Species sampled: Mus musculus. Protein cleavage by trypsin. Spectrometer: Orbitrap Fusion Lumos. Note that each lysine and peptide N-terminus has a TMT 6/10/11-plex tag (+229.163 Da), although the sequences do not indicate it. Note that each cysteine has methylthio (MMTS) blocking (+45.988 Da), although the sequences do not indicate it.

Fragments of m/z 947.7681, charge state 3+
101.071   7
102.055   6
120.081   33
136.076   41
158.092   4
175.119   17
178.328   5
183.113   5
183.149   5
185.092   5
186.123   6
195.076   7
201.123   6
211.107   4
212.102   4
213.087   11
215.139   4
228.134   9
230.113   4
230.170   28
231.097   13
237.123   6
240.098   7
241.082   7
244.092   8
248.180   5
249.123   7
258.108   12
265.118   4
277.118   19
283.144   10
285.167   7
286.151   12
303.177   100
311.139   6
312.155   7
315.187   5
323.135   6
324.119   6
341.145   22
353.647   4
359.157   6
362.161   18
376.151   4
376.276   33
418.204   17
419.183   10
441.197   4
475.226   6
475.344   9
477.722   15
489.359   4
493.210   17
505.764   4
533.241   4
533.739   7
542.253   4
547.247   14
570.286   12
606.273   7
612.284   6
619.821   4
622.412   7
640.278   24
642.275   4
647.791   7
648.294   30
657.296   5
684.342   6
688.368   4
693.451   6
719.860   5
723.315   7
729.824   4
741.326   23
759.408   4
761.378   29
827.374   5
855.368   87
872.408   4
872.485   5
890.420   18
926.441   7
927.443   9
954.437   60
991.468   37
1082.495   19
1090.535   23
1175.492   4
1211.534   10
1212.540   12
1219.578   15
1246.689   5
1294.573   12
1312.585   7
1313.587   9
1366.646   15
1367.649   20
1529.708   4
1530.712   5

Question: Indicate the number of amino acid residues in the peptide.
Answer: The peptide has 21 residues.

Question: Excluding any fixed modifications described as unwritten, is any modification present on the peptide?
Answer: Nope.

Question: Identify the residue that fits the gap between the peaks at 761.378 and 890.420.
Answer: They sit 129.042 apart, and that matches glutamate (E) (residue mass 129.043).

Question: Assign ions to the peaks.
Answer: y1 (175.119), y2 (303.177), y3 (418.204), y4 (547.247), y5 (648.294), y6 (761.378), y7 (890.420), y8 (991.468), y9 (1090.535), y10 (1219.578), y11 (1366.646), y12 (1529.708), b2 (493.210), b3 (640.278), b4 (741.326), b5 (855.368), b6 (954.437), b7 (1082.495), b8 (1211.534), b9 (1312.585), y1-NH3 (158.092), y2-H2O (285.167), y2-NH3 (286.151), y4-H2O++ (265.118), y7-H2O (872.408), b4-H2O (723.315), b9-H2O (1294.573), a3 (612.284), a5 (827.374), a6 (926.441), int. VT-H2O (183.113), int. VT (201.123), int. ET-H2O (213.087), int. LT (215.139), int. VQ (228.134), int. QE-CO (230.113), int. ET (231.097), int. QE-H2O (240.098), int. DQ (244.092), int. FT (249.123), int. QE (258.108), int. FE (277.118), int. YF-CO (283.144), int. YF (311.139), int. QET-H2O (341.145), int. QET (359.157), Imm-Q (101.071), Imm-E (102.055), Imm-F (120.081), Imm-Y (136.076), cleaved tag (230.170), b8 M+1 (1212.540), b9 M+1 (1313.587), y11 M+1 (1367.649), y12 M+1 (1530.712)

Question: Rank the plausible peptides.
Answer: CNFTNVQETYFEVTELTEDQR
Posterior probability: 99%

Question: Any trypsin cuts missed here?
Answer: No missed cleavages.

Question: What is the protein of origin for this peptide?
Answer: Titin (Ttn, A2ASS6), residues 27523 to 27543.

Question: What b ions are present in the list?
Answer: b2, b3, b4, b5, b6, b7, b8 and b9.

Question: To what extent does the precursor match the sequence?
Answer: Using the theoretical m/z of 947.7685, one obtains an error of -0.4 ppm.